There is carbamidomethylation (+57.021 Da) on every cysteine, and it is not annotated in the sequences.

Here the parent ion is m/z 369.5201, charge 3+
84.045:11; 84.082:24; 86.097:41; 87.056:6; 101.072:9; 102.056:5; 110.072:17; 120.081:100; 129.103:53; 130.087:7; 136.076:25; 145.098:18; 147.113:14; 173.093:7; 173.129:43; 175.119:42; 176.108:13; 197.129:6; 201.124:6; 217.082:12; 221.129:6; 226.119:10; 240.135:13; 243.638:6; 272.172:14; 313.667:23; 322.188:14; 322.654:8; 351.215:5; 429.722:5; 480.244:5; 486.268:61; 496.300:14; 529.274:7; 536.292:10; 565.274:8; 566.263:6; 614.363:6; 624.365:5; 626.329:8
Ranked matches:
1. FTDEKPVDR, very strong, 99%
Mods: none | Calculated mass: 1105.5404 Da | Error: -1.7 ppm | Matched intensity: 39% | Cleavages seen: 5 of 8 | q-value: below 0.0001 | Species: Mus musculus
Marked peaks:
m/z 175.12: y1
m/z 486.27: y4
m/z 243.64: y4²⁺
m/z 614.36: y5
m/z 429.72: y7²⁺
m/z 480.24: y8²⁺
m/z 221.13: a2
m/z 84.05: imm. E-H2O
m/z 84.08: imm. K-NH3
m/z 102.06: imm. E
m/z 120.08: imm. F

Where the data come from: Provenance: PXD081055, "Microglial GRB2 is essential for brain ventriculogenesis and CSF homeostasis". The sample was taken from Mus musculus. Sample details: material: whole brain; genotype: wild type (Grb2 fl/fl control). Protease: trypsin. Run on Q Exactive Plus, fragmented with HCD.